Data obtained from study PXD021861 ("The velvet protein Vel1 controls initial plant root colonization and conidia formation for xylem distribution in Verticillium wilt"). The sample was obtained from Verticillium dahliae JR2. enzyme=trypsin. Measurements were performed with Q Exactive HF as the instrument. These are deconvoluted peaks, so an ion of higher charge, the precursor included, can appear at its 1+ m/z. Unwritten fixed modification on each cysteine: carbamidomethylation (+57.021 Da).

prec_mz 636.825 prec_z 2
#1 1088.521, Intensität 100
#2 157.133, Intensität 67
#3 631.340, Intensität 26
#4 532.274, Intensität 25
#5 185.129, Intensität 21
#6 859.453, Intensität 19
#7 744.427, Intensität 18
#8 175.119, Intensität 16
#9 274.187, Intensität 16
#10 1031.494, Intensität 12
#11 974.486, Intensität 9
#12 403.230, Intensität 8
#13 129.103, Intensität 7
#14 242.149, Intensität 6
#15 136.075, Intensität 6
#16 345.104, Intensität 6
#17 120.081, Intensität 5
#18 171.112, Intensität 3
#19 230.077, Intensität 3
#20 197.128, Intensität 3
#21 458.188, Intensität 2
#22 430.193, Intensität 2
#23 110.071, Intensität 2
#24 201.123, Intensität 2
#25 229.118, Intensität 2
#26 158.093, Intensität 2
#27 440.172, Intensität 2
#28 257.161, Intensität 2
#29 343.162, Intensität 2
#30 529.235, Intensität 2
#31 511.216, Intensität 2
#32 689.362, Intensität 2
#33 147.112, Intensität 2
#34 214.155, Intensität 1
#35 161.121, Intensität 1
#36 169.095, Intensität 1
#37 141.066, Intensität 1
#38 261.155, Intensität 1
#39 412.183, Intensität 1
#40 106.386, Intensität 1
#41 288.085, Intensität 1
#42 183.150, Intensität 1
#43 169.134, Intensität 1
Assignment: ALGGDDLVEEVR
Confidence: secure, 99%
Also possible: nothing close
Explained intensity: 89%
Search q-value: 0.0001
Neutral mass: 1271.635 Da
Order not fixed by the main ion series: A1-L2
Assigned peaks:
- a2, 157.133
- y1-NH3, 158.093
- internal LG, 171.112
- y1, 175.119
- b2, 185.129
- internal DL-CO, 201.123
- a3, 214.155
- internal DL, 229.118
- internal GGD, 230.077
- b3, 242.149
- y2-NH3, 257.161
- y2, 274.187
- internal GDD, 288.085
- internal LGGD, 343.162
- internal GGDD, 345.104
- y3, 403.230
- b6-H2O, 511.216
- y4, 532.274
- y5, 631.340
- y6, 744.427
- y7, 859.453
- y8, 974.486
- y9, 1031.494
- y10, 1088.521